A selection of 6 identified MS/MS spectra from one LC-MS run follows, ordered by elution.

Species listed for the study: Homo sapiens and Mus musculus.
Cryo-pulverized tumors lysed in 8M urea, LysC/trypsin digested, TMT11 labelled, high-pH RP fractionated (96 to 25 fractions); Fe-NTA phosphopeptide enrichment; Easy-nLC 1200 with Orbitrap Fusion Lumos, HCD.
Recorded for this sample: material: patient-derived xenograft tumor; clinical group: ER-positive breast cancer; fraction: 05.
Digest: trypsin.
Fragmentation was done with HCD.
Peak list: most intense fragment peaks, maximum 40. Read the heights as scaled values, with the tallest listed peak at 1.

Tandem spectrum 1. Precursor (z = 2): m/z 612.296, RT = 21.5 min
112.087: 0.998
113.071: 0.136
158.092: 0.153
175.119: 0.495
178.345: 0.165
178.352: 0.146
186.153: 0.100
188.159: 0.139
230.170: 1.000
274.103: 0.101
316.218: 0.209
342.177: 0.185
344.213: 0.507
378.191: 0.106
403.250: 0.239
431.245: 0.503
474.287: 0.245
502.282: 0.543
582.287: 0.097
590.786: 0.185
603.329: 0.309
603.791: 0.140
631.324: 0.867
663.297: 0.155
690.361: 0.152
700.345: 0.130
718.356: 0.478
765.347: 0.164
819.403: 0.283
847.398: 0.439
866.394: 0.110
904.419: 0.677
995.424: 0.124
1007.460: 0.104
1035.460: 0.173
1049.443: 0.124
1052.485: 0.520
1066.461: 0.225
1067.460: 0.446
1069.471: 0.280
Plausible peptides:
#1 (tmt)-GSC(cam)ETTPSR | probable
Molecular formula: C45[13C]4H83N14[15N]O19S
Calculated monoisotopic mass: 1222.5815 Da
Explained intensity: 29%
Backbone bonds with an ion: 2 of 8
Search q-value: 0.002
Taxon: Homo sapiens
Fragment matches:
y1 +R: 175.12
b4: 663.30
y1-NH3: 158.09
y3-NH3: 342.18
b6-H2O: 847.40
precursor-NH3 2+: 603.79
immonium R-NH3: 112.09
cleaved tag: 230.17

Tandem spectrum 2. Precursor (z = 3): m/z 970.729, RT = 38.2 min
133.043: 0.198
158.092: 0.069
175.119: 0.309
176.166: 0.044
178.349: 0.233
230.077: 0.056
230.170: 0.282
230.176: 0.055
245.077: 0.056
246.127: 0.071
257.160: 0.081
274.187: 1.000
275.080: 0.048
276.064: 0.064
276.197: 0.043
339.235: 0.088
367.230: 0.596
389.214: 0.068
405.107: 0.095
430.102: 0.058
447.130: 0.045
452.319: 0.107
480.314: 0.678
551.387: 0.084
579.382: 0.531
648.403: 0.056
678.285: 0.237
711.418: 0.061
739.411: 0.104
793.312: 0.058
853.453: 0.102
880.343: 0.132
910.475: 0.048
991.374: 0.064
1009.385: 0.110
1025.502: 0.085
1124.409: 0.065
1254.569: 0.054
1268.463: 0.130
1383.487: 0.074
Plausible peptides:
#1 (tmt)-HLVC(cam)NGDNDC(cam)LDGSDESDC(cam)EDVR | confident
Molecular formula: C109[13C]4H177N34[15N]O49S3
Calculated monoisotopic mass: 2909.1701 Da
Explained intensity: 91%
Backbone bonds with an ion: 18 of 22
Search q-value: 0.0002
Taxon: Mus musculus
Fragment matches:
y1 +R: 175.12
y2 +V: 274.19
y3 +D: 389.21
y5 +C(cam)E: 678.29
y6 +D: 793.31
y7 +S: 880.34
y8 +E: 1009.39
y9 +D: 1124.41
y11 +GS: 1268.46
y12 +D: 1383.49
b1 +(tmt)-H: 367.23
b2 +L: 480.31
b3 +V: 579.38
b4 +C(cam): 739.41
b5 +N: 853.45
b6 +G: 910.48
b7 +D: 1025.50
b9 +ND: 1254.57
y1-NH3: 158.09
y2-NH3: 257.16
y8-H2O: 991.37
a1: 339.24
a2: 452.32
a3: 551.39
a4: 711.42
internal-DN: 230.08
internal-DE: 245.08
internal-C(cam)N: 275.08
internal-DC(cam): 276.06
internal-DC(cam)E: 405.11
internal-C(cam)NGD: 447.13
immonium C(cam): 133.04
cleaved tag: 230.17

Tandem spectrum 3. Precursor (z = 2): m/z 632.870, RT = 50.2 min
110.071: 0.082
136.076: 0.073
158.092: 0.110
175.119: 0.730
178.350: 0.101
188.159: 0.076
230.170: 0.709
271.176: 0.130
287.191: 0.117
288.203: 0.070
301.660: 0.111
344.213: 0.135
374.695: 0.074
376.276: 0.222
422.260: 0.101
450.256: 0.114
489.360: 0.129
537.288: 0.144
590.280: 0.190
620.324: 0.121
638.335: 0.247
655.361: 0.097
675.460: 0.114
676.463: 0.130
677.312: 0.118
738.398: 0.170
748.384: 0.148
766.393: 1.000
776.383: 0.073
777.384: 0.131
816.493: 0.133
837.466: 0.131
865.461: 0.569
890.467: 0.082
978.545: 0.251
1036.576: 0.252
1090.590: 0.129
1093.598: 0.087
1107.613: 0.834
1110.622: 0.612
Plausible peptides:
#1 (tmt)-NMDSVLK(tmt) | probable
Molecular formula: C49[13C]8H99N11[15N]2O16S
Calculated monoisotopic mass: 1263.7263 Da
Explained intensity: 21%
Backbone bonds with an ion: 5 of 6
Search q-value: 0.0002
Taxon: Mus musculus
Fragment matches:
y1 +K(tmt): 376.28
y2 +L: 489.36
y4 +SV: 675.46
b1 +(tmt)-N: 344.21
b3 +MD: 590.28
b4 +S: 677.31
b5 +V: 776.38
a5: 748.38
cleaved tag: 230.17

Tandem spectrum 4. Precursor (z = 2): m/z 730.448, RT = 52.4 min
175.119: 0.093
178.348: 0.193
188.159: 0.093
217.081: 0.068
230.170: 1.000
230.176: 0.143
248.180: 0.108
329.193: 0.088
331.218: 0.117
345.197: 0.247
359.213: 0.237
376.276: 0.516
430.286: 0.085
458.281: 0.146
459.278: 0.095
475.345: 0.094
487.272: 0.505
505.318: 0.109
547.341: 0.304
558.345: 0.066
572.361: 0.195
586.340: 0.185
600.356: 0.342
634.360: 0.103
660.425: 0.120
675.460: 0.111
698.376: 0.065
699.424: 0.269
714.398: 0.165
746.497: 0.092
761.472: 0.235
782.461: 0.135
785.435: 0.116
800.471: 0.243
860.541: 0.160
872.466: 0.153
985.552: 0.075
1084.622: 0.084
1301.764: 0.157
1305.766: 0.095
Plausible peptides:
#1 (tmt)-DLQQASLVK(tmt) | confident
Molecular formula: C59[13C]8H116N14[15N]2O19
Calculated monoisotopic mass: 1458.8812 Da
Explained intensity: 41%
Backbone bonds with an ion: 8 of 8
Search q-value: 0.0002
Taxon: Mus musculus
Fragment matches:
y1 +K(tmt): 376.28
y2 +V: 475.35
y4 +SL: 675.46
y5 +A: 746.50
b1 +(tmt)-D: 345.20
b2 +L: 458.28
b3 +Q: 586.34
b4 +Q: 714.40
b5 +A: 785.44
b6 +S: 872.47
b7 +L: 985.55
b8 +V: 1084.62
a2: 430.29
cleaved tag: 230.17
Apparently also in the isolation window: (tmt)-EQIVTIGNK(tmt), 2+, precursor 730.45. Ions: b2 487.27, y3 547.34, b3 600.36, y4 660.43, b4 699.42, y5 761.47, b5 800.47, y6 860.54

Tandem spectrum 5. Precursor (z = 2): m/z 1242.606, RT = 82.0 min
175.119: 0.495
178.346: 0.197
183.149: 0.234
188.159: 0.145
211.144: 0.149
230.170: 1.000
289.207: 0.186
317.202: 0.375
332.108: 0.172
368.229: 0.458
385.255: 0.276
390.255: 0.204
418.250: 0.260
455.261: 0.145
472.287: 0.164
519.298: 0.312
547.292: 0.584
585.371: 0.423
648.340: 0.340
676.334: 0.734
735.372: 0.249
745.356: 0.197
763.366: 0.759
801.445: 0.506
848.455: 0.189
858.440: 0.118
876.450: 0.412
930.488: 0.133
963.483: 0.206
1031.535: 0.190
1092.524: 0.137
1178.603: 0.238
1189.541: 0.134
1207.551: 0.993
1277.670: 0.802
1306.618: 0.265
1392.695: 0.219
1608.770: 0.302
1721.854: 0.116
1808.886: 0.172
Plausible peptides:
#1 (tmt)-STEESLSEDVFTESELSPIR | confident
Molecular formula: C103[13C]4H171N24[15N]O42
Calculated monoisotopic mass: 2483.2118 Da
Explained intensity: 97%
Backbone bonds with an ion: 17 of 19
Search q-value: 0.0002
Taxon: Homo sapiens
Fragment matches:
y1 +R: 175.12
y3 +PI: 385.26
y4 +S: 472.29
y5 +L: 585.37
y7 +SE: 801.45
y8 +E: 930.49
y9 +T: 1031.54
y10 +F: 1178.60
y11 +V: 1277.67
y12 +D: 1392.70
y14 +SE: 1608.77
y15 +L: 1721.85
y16 +S: 1808.89
b1 +(tmt)-S: 317.20
b2 +T: 418.25
b3 +E: 547.29
b4 +E: 676.33
b5 +S: 763.37
b6 +L: 876.45
b7 +S: 963.48
b8 +E: 1092.52
b9 +D: 1207.55
b10 +V: 1306.62
y3-NH3: 368.23
y4-NH3: 455.26
b5-H2O: 745.36
b6-H2O: 858.44
b9-H2O: 1189.54
a1: 289.21
a2: 390.26
a3: 519.30
a4: 648.34
a5: 735.37
a6: 848.46
internal-PI-CO: 183.15
internal-PI: 211.14
internal-SED: 332.11
cleaved tag: 230.17

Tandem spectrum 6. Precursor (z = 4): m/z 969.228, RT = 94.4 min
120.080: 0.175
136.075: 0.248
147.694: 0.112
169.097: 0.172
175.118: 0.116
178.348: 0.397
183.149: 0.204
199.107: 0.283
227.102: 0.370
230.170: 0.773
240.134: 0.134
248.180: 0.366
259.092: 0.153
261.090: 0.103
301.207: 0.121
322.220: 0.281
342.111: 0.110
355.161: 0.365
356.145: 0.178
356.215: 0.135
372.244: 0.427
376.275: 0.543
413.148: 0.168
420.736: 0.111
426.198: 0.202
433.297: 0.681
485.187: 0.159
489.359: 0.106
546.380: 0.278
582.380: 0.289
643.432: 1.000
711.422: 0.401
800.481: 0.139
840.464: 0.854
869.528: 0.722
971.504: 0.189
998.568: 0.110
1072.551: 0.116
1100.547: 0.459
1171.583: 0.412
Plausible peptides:
#1 (tmt)-AAPLEEMEAPAADAIM(ox)SPEEELDGYEPEPLGK(tmt) | probable
Molecular formula: C163[13C]8H267N35[15N]2O60S2
Calculated monoisotopic mass: 3872.8629 Da
Explained intensity: 82%
Backbone bonds with an ion: 14 of 31
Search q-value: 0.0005
Taxon: Homo sapiens
Fragment matches:
y1 +K(tmt): 376.28
y2 +G: 433.30
y3 +L: 546.38
y4 +P: 643.43
y4 2+: 322.22
y6 +PE: 869.53
y7 +E: 998.57
b1 +(tmt)-A: 301.21
b2 +A: 372.24
b4 +PL: 582.38
b5 +E: 711.42
b6 +E: 840.46
b7 +M: 971.50
b8 +E: 1100.55
b9 +A: 1171.58
a8: 1072.55
internal-AP: 169.10
internal-PE-CO: 199.11
internal-PE: 227.10
internal-APA: 240.13
internal-EE: 259.09
internal-EM: 261.09
internal-PAAD: 355.16
internal-PEE: 356.15
internal-PAADA: 426.20
internal-PEEE: 485.19
immonium Y: 136.08
cleaved tag: 230.17